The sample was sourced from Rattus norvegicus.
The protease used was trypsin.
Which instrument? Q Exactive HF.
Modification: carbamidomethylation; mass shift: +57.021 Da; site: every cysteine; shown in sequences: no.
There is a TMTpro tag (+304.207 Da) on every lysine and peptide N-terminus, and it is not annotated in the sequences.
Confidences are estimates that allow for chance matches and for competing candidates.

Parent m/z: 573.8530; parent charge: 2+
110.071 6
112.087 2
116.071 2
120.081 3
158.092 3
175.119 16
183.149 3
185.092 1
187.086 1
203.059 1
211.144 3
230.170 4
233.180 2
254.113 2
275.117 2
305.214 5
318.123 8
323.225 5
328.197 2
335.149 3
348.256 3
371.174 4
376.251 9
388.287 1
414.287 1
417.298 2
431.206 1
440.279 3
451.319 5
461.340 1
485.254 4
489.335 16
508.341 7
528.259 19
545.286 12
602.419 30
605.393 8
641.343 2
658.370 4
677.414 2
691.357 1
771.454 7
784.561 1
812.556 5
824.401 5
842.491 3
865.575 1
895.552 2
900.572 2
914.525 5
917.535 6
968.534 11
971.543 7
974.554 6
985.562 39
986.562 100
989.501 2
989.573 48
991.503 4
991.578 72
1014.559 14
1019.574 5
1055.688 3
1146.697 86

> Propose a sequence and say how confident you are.
ALLPLCR
Estimated probability: 0.98
Also possible: none

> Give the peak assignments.
175.119: y_1
335.149: y_2
545.286: y_4
658.370: y_5
771.454: y_6
376.251: b_1
489.335: b_2
602.419: b_3
812.556: b_5
158.092: y_1-NH3
318.123: y_2-NH3
431.206: y_3-NH3
528.259: y_4-NH3
641.343: y_5-NH3
348.256: a_1
461.340: a_2
784.561: a_5
1146.697: p
371.174: int PLC
112.087: imm. R-NH3
305.214: intact tag

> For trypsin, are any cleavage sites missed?
None present.

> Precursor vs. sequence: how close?
Computed m/z 573.8530, giving -0.1 ppm error.